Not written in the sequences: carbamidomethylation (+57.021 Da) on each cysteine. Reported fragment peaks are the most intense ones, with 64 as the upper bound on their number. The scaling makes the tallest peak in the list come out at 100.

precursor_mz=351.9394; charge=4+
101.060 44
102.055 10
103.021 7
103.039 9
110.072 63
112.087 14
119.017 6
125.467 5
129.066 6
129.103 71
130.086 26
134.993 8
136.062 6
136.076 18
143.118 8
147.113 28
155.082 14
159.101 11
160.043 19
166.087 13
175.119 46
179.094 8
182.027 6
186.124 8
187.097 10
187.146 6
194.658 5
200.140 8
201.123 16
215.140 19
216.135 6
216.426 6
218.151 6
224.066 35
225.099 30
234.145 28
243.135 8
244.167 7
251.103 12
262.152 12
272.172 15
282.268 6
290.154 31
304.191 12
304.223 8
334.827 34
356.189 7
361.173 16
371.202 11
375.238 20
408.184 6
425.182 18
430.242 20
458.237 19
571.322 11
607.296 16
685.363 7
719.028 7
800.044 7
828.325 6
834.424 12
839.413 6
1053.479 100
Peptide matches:
* ITDRPHNISHSK, probability 99%
Modified residues: none | Precursor mass error: +1.1 ppm | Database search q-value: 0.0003 | From protein: Low-affinity phosphate transporter PHO90 (PHO90, P39535) | Protein positions: 321-332 | Organism: Saccharomyces cerevisiae
Assigned peaks: 110.072 imm. H | 112.087 imm. R-NH3 | 129.103 y1-H2O+ | 130.086 y1-NH3+ | 147.113 y1+ | 187.146 a2+ | 215.140 b2+ | 216.135 y2-H2O+ | 234.145 y2+ | 371.202 y3+ | 458.237 y4+ | 571.322 y5+ | 685.363 y6+ | 834.424 b7+

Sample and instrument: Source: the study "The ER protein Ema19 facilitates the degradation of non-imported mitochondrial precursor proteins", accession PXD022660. Species listed for the study: Chlamydomonas reinhardtii and Saccharomyces cerevisiae. Proteins were digested with trypsin. The instrument was Q Exactive HF. Peaks come from MaxQuant's processed lists, in which most multiply charged fragments are given as 1+.